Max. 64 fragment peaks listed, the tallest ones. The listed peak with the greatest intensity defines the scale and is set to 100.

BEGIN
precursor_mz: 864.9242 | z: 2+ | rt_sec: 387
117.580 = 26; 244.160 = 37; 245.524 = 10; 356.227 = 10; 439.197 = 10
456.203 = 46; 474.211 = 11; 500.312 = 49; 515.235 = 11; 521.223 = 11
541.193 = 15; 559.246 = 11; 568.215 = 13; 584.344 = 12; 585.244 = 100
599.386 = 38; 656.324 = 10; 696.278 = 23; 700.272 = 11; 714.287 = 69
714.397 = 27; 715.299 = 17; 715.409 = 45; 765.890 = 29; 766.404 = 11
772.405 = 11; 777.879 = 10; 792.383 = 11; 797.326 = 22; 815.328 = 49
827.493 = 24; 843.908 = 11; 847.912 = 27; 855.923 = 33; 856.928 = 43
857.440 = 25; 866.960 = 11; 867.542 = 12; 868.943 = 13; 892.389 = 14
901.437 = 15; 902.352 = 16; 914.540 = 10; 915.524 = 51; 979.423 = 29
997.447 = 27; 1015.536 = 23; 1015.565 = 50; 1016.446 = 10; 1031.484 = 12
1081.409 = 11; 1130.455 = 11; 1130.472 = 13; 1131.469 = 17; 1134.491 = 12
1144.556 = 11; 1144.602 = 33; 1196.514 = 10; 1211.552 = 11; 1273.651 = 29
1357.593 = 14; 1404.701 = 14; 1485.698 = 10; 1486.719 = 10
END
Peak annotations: 244.160 (y2), 500.312 (y5), 599.386 (y6), 714.397 (y7), 827.493 (y8), 1015.565 (y10), 1144.602 (y11), 1273.651 (y12), 765.890 (y14²⁺), 456.203 (b4), 585.244 (b5), 714.287 (b6), 815.328 (b7), 902.352 (b8), 1130.472 (b10), 1357.593 (b13), 1485.698 (b14), 568.215 (b5-NH3), 696.278 (b6-H2O), 797.326 (b7-H2O), 997.447 (b9-H2O), 855.923 (p-H2O²⁺), 356.227 (internal VAGK), 474.211 (internal SKEE), 1131.469 (b10 isotope)
Hits:
1. [-18.0106]-ESKEEETSIDVAGKPK: leaning, 70%

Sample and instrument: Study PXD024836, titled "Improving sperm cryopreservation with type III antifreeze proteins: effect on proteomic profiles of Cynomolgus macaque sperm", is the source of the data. The sample: organism: Macaca fascicularis; material: sperm. Digestion was done with trypsin. Instrument used: timsTOF Pro.